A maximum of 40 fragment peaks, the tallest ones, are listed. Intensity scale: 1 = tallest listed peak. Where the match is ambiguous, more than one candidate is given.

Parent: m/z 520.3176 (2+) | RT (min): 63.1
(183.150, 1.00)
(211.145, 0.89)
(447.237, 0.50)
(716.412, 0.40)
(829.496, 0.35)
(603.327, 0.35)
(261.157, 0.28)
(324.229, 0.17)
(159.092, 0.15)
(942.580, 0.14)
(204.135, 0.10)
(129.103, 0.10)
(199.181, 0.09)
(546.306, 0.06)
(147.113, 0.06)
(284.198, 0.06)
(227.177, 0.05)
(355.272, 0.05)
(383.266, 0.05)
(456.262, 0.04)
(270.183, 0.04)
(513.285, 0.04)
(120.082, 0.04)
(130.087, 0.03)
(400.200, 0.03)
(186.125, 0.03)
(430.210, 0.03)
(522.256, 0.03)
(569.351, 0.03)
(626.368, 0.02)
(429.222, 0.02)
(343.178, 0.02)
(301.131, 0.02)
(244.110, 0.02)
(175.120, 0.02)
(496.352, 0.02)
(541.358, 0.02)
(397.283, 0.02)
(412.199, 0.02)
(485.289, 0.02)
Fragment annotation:
- 147.113: y1 +K
- 204.135: y2 +G
- 261.157: y3 +G
- 447.237: y4 +W
- 546.306: y5 +V
- 603.327: y6 +G
- 716.412: y7 +L
- 829.496: y8 +I
- 942.580: y9 +L
- 211.145: b2 +PL
- 324.229: b3 +I
- 129.103: y1-H2O
- 130.087: y1-NH3
- 186.125: y2-H2O
- 430.210: y4-NH3
- 183.150: a2
- 199.181: internal LI-CO
- 227.177: internal LI
- 244.110: internal WG
- 270.183: internal LGV
- 284.198: internal ILG
- 301.131: internal WGG
- 343.178: internal GVW
- 383.266: internal ILGV
- 397.283: internal LILG
- 400.200: internal GVWG
- 456.262: internal LGVW
- 159.092: imm W
Candidates:
1) PLILGVWGGK [firm]
Mass error: -1.9 ppm | Matched intensity: 94% | Bond coverage: 9 of 9 | Neutral mass: 1038.621 Da | Cleavage: one end was not made by the enzyme

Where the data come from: The proteins were cleaved with trypsin. Fragmentation was carried out by HCD.